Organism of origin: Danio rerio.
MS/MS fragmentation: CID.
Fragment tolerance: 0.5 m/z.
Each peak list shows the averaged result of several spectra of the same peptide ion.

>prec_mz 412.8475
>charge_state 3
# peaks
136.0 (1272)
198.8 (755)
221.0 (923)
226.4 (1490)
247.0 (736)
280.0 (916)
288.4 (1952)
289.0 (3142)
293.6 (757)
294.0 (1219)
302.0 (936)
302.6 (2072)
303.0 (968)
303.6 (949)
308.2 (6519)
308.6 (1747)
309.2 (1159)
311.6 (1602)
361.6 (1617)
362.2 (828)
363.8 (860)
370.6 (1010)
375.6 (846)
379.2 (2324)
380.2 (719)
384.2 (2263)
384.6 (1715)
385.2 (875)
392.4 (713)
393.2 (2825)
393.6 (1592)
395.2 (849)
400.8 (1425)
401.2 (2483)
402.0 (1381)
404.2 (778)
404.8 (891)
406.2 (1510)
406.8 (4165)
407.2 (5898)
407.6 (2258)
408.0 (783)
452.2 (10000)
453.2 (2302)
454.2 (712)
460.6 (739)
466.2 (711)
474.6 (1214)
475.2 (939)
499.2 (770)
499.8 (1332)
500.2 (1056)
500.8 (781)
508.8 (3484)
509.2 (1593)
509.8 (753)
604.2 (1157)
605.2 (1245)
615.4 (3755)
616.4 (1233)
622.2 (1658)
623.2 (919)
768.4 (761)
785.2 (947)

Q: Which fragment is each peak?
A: {"289.0": "y(2) +NR", "452.2": "y(3) +Y", "615.4": "y(4) +Y", "308.2": "y(4)^2+", "508.8": "y(8)^2+", "221.0": "b(2) +GY", "406.2": "b(4) +NA", "247.0": "b(5)^2+ +S", "622.2": "b(6) +E", "311.6": "b(6)^2+", "785.2": "b(7) +Y", "393.2": "b(7)^2+", "474.6": "b(8)^2+ +Y", "604.2": "b(6)-H2O", "406.8": "p-H2O^3+", "136.0": "imm(Y)", "453.2": "y(3) M+1", "616.4": "y(4) M+1"}

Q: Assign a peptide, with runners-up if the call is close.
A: GYNASEYYNR - firm